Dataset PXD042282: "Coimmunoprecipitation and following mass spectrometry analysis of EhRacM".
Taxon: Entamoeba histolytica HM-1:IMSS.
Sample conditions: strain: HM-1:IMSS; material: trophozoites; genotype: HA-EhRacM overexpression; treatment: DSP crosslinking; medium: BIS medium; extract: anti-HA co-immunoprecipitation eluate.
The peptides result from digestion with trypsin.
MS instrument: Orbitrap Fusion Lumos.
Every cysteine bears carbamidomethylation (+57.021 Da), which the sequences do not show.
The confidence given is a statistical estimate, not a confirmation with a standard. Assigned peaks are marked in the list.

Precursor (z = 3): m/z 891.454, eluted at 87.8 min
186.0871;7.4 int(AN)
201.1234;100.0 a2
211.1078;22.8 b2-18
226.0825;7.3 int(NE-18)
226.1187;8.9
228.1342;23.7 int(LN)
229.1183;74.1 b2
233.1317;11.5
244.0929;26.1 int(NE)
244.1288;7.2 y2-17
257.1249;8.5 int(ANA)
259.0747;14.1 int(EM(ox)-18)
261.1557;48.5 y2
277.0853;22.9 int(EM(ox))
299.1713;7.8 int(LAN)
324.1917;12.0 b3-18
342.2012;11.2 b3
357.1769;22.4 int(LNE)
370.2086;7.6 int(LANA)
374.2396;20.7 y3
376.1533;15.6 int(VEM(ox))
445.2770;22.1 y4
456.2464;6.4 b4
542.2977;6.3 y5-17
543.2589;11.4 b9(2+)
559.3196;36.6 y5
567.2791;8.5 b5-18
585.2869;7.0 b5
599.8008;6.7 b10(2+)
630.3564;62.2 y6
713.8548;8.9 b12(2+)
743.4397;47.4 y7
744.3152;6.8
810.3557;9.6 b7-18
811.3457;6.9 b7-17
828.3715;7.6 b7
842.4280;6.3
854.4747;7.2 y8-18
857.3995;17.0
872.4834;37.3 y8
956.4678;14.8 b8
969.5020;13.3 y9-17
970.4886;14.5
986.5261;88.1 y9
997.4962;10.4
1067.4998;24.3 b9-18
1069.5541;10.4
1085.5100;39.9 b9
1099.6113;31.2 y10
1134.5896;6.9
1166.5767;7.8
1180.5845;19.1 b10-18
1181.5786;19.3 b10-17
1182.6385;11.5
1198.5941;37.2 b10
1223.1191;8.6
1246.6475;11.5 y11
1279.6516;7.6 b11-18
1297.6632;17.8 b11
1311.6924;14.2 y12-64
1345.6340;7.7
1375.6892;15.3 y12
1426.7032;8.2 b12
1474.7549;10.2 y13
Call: EVLNENEKEIVEM(ox)INELANALNK
Confidence in the match: almost certain
Close rivals: nothing close
PTMs: oxidation on M13
Molecular formula: C113H190N30O42S
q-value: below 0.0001
Protein: Lysine and glutamic acid-rich protein 1 (KERP1) (EHI_098210, C4LXA4)
Protein positions: 22-44
Protein's organism: Entamoeba histolytica
Neutral mass: 2671.340 Da
Residues whose order the peaks leave open: E1-V2, N6-E7, N22-K23